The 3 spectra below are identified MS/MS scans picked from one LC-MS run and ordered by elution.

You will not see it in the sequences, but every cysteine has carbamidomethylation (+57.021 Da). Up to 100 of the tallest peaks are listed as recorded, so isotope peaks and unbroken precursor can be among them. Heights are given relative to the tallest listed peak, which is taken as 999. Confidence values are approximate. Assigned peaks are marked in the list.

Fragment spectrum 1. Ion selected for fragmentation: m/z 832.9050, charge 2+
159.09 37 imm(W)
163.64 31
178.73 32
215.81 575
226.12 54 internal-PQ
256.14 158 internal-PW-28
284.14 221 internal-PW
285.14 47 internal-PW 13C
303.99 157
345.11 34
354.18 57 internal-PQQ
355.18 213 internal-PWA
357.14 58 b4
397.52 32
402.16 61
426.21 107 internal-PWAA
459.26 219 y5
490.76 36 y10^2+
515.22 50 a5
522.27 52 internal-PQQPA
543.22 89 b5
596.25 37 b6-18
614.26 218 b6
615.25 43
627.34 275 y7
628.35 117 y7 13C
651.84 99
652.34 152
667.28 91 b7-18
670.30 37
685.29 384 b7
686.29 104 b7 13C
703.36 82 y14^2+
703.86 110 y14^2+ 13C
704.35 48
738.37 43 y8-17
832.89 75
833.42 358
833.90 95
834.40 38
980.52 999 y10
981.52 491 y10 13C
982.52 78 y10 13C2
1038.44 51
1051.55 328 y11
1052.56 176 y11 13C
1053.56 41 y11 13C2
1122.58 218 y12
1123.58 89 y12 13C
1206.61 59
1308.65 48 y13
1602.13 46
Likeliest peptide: GSDPWAAPQQPAPSAGK, probable
PTMs: none
Taxon: Bos taurus
Precursor neutral mass: 1663.795 Da

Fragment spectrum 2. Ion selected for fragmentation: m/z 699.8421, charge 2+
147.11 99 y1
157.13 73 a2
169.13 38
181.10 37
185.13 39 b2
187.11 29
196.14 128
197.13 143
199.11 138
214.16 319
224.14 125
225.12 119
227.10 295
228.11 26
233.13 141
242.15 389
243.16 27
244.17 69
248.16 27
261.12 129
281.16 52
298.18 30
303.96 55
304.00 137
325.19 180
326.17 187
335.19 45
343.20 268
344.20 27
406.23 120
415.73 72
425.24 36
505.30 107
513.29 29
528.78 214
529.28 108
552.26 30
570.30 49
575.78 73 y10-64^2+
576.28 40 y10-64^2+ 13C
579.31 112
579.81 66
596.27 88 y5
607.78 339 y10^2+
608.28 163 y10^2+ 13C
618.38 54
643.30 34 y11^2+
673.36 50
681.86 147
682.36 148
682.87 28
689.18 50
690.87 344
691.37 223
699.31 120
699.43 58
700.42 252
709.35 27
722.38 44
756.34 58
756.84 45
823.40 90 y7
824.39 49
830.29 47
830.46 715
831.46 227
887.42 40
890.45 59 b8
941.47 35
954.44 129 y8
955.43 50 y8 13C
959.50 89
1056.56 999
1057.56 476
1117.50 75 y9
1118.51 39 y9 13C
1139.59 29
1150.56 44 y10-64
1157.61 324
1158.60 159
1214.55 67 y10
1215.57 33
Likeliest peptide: LAPYMNLSM[Oxidation]SQK, probable
PTMs: oxidation on M9
Precursor neutral mass: 1397.670 Da
Probable co-eluting peptide: QLTPEPDIVASTK, 2+, precursor 699.88. Ions: 242.15: b2 | 248.16: y2 | 335.19: y3 | 343.20: b3 | 406.23: y4 | 505.30: y5 | 618.38: y6 | 830.46: y8 | 959.50: y9 | 1056.56: y10 | 1157.61: y11

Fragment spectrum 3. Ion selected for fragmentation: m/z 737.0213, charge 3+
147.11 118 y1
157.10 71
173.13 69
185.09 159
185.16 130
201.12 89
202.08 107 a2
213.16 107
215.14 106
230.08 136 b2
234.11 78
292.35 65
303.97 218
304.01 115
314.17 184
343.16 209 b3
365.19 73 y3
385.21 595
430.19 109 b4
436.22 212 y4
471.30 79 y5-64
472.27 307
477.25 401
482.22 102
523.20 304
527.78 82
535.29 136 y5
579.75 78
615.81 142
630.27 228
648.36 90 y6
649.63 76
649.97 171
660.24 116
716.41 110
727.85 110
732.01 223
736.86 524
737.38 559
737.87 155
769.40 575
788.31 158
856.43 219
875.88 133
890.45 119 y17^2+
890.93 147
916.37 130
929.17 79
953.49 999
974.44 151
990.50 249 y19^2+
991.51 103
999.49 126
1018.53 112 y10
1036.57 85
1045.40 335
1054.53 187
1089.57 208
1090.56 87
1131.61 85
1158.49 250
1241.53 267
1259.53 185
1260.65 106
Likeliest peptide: NDLSPTTVM[Oxidation]SEGAQNIVAAM[Oxidation]K, probable
PTMs: oxidation on M9 and oxidation on M20
Taxon: Bos taurus
Precursor neutral mass: 2208.042 Da
Probable co-eluting peptide: MEFHDQQELTPSPAEPLDK, 3+, precursor 738.01. Ions: 472.27: y4 | 769.40: y7 | 788.31: b6 | 916.37: b7 | 953.49: y9 | 1045.40: b8 | 1158.49: b9 | 1259.53: b10

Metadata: The origin of the sample is Bos taurus. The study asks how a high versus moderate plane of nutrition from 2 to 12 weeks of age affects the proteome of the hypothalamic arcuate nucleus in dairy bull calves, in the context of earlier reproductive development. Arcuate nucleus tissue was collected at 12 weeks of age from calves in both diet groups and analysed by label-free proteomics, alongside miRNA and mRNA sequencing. The sample: material: hypothalamic arcuate nucleus. The proteins were cleaved with trypsin. Data were collected with HCD fragmentation on Q Exactive HF.